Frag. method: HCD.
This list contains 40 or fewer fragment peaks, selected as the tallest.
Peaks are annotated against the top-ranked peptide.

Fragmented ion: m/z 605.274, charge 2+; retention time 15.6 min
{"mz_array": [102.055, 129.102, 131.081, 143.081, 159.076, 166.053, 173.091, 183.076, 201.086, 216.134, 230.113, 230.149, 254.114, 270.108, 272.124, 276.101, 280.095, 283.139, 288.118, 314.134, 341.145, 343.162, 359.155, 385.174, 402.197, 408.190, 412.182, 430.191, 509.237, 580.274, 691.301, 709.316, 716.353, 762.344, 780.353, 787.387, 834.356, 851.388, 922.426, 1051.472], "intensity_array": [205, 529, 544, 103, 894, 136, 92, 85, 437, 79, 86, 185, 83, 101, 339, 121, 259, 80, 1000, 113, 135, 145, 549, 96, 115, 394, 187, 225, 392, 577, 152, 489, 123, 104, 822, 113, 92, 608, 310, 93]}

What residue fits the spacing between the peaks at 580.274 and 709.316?
A difference of 129.042 is observed; it matches glutamate (E), residue mass 129.043.

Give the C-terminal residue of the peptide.
The residue is methionine (M).

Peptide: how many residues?
12 residues long.

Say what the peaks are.
166.053 y(1)
280.095 y(2)
408.190 y(3)
509.237 y(4)
580.274 y(5)
709.316 y(6)
780.353 y(7)
851.388 y(8)
922.426 y(9)
1051.472 y(10)
159.076 b(2)
288.118 b(3)
359.155 b(4)
430.191 b(5)
691.301 y(6)-H2O
716.353 y(7)-CH4SO
762.344 y(7)-H2O
787.387 y(8)-CH4SO
834.356 y(8)-NH3
270.108 b(3)-H2O
341.145 b(4)-H2O
412.182 b(5)-H2O
131.081 a(2)
402.197 a(5)
143.081 AA internal
173.091 AT internal
183.076 AE-H2O internal
201.086 AE internal
230.149 TK internal
254.114 AEA-H2O internal
272.124 AEA internal
343.162 AEAA internal
102.055 Imm-E

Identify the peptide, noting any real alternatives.
SAEAAAEATKNM[Oxidation] (confidence 99%)

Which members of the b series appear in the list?
b2, b3, b4 and b5.

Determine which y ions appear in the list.
y1, y2, y3, y4, y5, y6, y7, y8, y9 and y10.

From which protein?
Triokinase/FMN cyclase (TKFC, Q3LXA3), residues 526 to 537.

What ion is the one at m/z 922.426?
m/z 922.426 = y(9); the last 9 residues (AAAEATKNM), charge 1+.